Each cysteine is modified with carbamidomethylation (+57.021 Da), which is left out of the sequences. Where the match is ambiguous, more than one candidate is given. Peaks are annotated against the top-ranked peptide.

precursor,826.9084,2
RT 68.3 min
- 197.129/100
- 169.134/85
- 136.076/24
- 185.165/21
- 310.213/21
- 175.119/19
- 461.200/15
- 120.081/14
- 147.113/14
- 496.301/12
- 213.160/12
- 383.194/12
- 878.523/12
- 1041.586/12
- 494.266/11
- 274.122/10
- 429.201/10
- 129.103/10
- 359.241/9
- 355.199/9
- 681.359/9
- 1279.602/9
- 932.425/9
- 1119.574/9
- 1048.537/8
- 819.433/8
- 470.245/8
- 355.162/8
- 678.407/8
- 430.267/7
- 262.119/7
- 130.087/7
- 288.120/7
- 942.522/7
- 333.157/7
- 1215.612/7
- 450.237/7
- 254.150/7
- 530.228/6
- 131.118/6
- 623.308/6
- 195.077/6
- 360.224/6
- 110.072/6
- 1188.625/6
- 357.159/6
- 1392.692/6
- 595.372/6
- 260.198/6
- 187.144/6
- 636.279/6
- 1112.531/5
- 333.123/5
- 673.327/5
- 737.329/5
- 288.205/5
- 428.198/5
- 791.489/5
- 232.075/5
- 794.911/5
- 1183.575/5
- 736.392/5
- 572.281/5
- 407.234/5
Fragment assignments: 175.119: y1, 288.205: y2, 359.241: y3, 496.301: y4, 595.372: y5, 942.522: y8, 288.120: b3, 678.407: y6-CH4SO, 791.489: y7-CH4SO, 878.523: y8-CH4SO, 1041.586: y9-CH4SO, 1188.625: y10-CH4SO, 383.194: b4-H2O, 530.228: b5-H2O, 794.911: p-CH4SO++, 110.072: immonium H, 136.076: immonium Y
Putative IDs:
#1 ETGLM[+15.9949]YSIM[+15.9949]VHALR, 99%
PTMs: oxidation on M5 and oxidation on M9
Molecular formula: C71H117N19O22S2
Calculated monoisotopic mass: 1651.8062 Da
Backbone bonds with an ion: 7 of 13
Source protein: DNA-dependent protein kinase catalytic subunit (PRKDC, P78527)
Position in protein: 3976-3989
Protein's organism: Homo sapiens
Neutral mass: 1651.802 Da

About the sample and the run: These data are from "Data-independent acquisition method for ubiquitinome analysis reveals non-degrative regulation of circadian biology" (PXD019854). Taxonomy: Homo sapiens. Experimental condition: strain: U2OS; material: cells; treatment: MG132 (proteasome inhibitor); dose: 10 µM; time: 4 h; medium: DMEM with 10% fetal bovine serum; extract: diGly (K-ε-GG) antibody enrichment; fraction: pool P1. The protein sample was treated with trypsin for digestion. For these measurements the instrument was Q Exactive and fragmentation was done by HCD.